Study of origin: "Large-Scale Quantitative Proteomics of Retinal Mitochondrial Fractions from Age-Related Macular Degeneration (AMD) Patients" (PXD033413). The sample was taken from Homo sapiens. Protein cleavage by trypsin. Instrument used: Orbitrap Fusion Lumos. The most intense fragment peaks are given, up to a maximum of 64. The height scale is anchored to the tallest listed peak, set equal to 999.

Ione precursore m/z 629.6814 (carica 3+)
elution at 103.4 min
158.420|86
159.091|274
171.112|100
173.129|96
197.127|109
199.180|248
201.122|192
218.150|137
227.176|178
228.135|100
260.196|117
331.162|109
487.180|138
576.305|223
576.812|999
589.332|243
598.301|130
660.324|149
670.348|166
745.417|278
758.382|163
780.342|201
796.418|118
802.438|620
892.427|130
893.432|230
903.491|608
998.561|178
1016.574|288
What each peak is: 218.15 = y2 +AK; 589.33 = y6; 745.42 = y8 +GV; 802.44 = y9 +G; 903.49 = y10 +T; 1016.57 = y11 +L; 758.38 = b8; 201.12 = y2-NH3; 998.56 = y11-H2O; 171.11 = int AV; 199.18 = int IL-CO; 227.18 = int IL; 228.14 = int GVA; 331.16 = int TTGA; 159.09 = immonium W
Best match: AAVTTGAWILTGGVNTGVAK [0.90]
Modified residues: none | Calculated mass: 1886.0262 Da | Error: -2.0 ppm | Bonds covered: 7 of 19 | Protein: Transient receptor potential cation channel subfamily M member 7 (TRPM7, Q96QT4) | Position in protein: 163-182 | Protein's organism: Homo sapiens